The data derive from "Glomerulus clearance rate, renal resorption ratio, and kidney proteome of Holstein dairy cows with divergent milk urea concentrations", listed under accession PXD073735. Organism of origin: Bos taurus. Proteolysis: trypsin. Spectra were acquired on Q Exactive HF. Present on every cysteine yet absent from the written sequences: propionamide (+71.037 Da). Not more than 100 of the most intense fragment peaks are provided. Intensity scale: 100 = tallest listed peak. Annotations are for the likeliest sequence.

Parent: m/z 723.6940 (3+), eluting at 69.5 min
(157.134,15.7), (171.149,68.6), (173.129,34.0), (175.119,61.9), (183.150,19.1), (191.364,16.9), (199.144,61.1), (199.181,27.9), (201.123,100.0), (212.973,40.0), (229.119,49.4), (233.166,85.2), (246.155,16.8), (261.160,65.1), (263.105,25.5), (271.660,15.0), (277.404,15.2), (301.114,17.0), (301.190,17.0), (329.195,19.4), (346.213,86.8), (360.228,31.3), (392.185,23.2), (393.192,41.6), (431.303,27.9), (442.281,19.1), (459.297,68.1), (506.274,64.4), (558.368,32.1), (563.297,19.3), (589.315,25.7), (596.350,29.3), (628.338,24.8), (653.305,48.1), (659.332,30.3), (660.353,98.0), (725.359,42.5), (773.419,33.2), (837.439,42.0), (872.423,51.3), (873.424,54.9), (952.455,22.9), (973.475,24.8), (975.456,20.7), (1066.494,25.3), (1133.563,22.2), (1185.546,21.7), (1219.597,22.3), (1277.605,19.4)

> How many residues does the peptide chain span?
Its length is 20 residues.

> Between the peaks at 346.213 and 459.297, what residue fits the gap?
The match is leucine or isoleucine (L/I): gap 113.084, residue mass 113.084.

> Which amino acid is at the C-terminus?
R (arginine).

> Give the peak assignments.
y6-CH4SO	660.353
b3	346.213
a2	171.149
b4	459.297
y4	506.274
y1	175.119
b2	199.144
y5	653.305
y7	837.439
y3	393.192
b5	558.368
internal VFL	360.228
a4	431.303
y5-CH4SO	589.315
y9	1066.494
y8	952.455
y3-CH4SO	329.195
internal AND	301.114
y2	246.155

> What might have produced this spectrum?
VVFLVNSGSEANDLAM[Oxidation]LM[Oxidation]AR
Certainty: 99%

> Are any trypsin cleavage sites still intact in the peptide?
No missed sites.

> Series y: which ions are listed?
y1, y2, y3, y4, y5, y7, y8 and y9.